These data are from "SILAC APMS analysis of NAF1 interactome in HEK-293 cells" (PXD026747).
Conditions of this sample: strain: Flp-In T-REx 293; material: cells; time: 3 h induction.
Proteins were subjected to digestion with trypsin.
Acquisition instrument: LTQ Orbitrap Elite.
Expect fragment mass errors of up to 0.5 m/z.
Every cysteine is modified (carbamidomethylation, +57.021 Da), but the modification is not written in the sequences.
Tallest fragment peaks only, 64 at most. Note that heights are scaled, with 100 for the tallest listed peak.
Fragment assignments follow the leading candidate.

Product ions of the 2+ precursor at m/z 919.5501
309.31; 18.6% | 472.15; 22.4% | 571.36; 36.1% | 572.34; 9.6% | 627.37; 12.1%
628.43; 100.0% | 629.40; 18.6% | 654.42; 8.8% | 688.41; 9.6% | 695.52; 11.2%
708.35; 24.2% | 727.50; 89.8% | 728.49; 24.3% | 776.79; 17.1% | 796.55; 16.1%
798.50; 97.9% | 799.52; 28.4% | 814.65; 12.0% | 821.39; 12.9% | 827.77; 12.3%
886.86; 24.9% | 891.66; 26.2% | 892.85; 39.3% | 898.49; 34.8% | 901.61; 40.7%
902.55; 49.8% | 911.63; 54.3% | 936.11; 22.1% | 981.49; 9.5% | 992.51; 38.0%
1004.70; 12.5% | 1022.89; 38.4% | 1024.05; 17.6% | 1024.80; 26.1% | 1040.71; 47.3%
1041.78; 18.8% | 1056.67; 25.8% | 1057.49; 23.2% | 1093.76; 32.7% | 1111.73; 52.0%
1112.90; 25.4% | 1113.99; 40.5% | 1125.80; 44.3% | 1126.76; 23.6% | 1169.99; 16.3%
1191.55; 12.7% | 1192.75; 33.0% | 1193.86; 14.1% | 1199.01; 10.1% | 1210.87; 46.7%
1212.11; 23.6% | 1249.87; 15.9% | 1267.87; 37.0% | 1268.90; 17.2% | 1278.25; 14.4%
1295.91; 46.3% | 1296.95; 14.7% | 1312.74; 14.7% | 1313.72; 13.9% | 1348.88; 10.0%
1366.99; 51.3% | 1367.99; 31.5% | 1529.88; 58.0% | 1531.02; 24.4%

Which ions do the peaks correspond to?
309.31: y3 +SAK[+4.0251]
571.36: y5 +VY
628.43: y6 +G
727.50: y7 +V
798.50: y8 +A
911.63: y9 +L
1024.80: y10 +L
1125.80: y11 +T
1295.91: y13 +GL
1366.99: y14 +A
814.65: b9
1040.71: b11 +LL
1111.73: b12 +A
1210.87: b13 +V
1267.87: b14 +G
1529.88: b16 +VY
695.52: b8-H2O
796.55: b9-H2O
1093.76: b12-H2O
1192.75: b13-H2O
1249.87: b14-H2O
1348.88: b15-H2O or y14-H2O
572.34: y5 iso1
629.40: y6 iso1
728.49: y7 iso1
799.52: y8 iso1
1041.78: b11 iso1
1112.90: b12 iso1
1126.76: y11 iso1
1193.86: b13-H2O iso1
1268.90: b14 iso1
1296.95: y13 iso1
1367.99: y14 iso1
1531.02: b16 iso1

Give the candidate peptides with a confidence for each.
VTATVAGLTLLAVGVYSAK[+4.0251]
Confidence in the match: very strong

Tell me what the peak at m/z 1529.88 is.
The annotation at m/z 1529.88 is b16, which stands for the first 16 residues (VTATVAGLTLLAVGVY), charge 1+.

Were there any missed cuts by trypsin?
No, none.